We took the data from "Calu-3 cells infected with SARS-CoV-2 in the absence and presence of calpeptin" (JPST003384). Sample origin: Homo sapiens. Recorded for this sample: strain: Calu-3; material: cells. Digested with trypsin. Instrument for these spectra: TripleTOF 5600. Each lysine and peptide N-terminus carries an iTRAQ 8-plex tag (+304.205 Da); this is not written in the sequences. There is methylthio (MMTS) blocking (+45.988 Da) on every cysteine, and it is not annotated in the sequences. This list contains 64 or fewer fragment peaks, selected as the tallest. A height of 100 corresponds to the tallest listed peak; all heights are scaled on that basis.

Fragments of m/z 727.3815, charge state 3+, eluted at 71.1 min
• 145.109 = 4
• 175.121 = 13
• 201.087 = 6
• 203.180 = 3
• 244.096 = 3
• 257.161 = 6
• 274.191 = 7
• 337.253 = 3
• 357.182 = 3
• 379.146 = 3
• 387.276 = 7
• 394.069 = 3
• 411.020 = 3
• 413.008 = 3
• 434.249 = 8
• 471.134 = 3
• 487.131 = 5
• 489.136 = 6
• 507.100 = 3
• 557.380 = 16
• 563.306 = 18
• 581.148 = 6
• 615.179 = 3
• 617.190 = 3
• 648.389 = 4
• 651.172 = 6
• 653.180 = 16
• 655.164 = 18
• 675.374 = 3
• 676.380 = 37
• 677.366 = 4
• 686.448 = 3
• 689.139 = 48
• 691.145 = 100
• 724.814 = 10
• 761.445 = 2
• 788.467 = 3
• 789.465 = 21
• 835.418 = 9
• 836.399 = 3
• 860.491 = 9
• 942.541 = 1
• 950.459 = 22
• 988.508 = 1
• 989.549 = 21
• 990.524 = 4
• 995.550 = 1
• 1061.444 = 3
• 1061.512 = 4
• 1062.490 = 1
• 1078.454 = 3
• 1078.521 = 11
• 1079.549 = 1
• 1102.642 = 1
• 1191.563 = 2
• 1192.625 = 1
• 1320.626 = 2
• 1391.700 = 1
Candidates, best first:
1. EELIAELQDCEGLIVR [0.99]
Formula: C86[13C]7H158N23[15N]O31S2; Calculated monoisotopic mass: 2179.1171 Da; Mass error: +2.5 ppm; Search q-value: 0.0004; Organism: Homo sapiens; Neutral mass: 2179.123 Da; Stretches of unproven order: C10-E11, G12-L13
Identified fragments: b3 at 676.380, y8 at 950.459, b6 at 989.549, b4 at 789.465, b2 at 563.306, y5 at 557.380, y1 at 175.121, y9 at 1078.521, y7 at 835.418, b5 at 860.491, b1 at 434.249, y2 at 274.191, y3 at 387.276, int(AE) at 201.087, y2-NH3 at 257.161, a3 at 648.389, int(QD) at 244.096, y10 at 1191.563, y11 at 1320.626, b7 at 1102.642